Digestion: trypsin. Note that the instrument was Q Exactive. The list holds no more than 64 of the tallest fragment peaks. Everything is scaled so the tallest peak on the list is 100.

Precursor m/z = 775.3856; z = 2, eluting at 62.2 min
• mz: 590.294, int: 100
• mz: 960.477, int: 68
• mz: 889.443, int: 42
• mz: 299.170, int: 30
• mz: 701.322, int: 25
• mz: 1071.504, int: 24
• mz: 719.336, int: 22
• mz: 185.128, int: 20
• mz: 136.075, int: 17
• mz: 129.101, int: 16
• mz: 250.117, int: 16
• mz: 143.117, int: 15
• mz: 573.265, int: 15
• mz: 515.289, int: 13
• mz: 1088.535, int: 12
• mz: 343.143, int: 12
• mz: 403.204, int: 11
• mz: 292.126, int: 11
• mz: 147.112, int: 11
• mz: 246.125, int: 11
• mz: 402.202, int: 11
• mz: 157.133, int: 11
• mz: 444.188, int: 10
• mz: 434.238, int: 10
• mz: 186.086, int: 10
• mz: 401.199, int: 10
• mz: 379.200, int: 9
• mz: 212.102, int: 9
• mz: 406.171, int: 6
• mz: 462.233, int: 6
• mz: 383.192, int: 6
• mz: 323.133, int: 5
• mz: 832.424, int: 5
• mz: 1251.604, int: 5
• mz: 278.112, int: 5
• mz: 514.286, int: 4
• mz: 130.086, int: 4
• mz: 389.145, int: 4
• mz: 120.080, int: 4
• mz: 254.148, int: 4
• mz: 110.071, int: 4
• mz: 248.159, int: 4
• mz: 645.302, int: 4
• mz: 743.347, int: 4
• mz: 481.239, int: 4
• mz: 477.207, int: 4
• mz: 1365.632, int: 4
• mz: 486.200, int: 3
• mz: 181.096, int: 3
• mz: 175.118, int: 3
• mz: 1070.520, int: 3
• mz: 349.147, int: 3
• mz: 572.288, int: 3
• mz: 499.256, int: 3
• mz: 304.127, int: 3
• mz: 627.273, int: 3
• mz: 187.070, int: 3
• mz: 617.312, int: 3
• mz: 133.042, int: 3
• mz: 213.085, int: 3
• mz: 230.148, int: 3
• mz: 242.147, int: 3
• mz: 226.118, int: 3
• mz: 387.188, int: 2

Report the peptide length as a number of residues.
Number of residues: 14.

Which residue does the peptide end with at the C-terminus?
K, lysine.

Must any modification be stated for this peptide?
No.

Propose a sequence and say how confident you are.
IANYQAGIEPNMTK
Estimated confidence: 99%

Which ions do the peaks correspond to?
129.101 = y1-H2O+ | 130.086 = y1-NH3+ | 136.075 = imm(Y) | 147.112 = y1+ | 157.133 = a2+ | 185.128 = b2+ | 186.086 = internal AN | 212.102 = internal PN | 230.148 = y2-H2O+ | 242.147 = internal AGI | 248.159 = y2+ | 250.117 = internal NY-CO | 278.112 = internal NY | 292.126 = internal YQ | 299.170 = b3+ | 343.143 = internal PNM | 349.147 = internal ANY | 379.200 = y3+ | 406.171 = internal NYQ | 434.238 = a4+ | 444.188 = internal PNMT | 462.233 = b4+ | 477.207 = internal ANYQ | 572.288 = b5-H2O+ | 573.265 = b5-NH3+ | 590.294 = b5+ | 701.322 = b7-NH3+ | 719.336 = y6+ | 832.424 = y7+ | 889.443 = y8+ | 960.477 = b9+ | 1070.520 = y10-H2O+ | 1071.504 = y10-NH3+ | 1088.535 = y10+ | 1251.604 = y11+ | 1365.632 = y12+